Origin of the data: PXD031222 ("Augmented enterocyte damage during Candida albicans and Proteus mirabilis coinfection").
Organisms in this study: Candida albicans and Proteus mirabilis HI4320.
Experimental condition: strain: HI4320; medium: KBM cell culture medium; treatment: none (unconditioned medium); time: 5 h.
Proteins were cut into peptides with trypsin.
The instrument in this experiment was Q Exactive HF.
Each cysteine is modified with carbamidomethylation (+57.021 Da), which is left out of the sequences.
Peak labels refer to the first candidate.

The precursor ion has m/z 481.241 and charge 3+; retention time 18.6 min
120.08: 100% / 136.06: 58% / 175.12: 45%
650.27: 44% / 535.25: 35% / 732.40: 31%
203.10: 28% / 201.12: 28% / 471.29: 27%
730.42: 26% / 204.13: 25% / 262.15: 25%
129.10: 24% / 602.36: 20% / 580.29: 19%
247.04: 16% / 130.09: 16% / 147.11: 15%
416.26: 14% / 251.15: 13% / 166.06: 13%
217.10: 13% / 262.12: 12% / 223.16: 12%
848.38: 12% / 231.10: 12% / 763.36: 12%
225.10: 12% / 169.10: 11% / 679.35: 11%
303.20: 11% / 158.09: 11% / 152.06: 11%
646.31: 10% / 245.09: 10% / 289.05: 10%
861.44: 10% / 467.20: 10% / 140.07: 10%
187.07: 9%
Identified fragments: 175.12 is y1; 262.15 is y2; 535.25 is y5; 650.27 is y6; 763.36 is y7; 201.12 is b2; 580.29 is b5; 679.35 is b6; 158.09 is y1-17; 467.20 is internal SHNQ
Candidates, best first:
1) ISHNQVIDGSESR (high, 99%)
Formula: C58H96N20O23
Calculated monoisotopic mass: 1440.6957 Da
Bond coverage: 7 of 12
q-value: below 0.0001
Protein match: 2,3,4,5-tetrahydropyridine-2,6-dicarboxylate N-succinyltransferase (dapD, B4F2D6)
Taxon: Proteus mirabilis
Observed mass: 1440.701 Da
Order not fixed by the main ion series: I1-S2, H3-Q5, G9-E11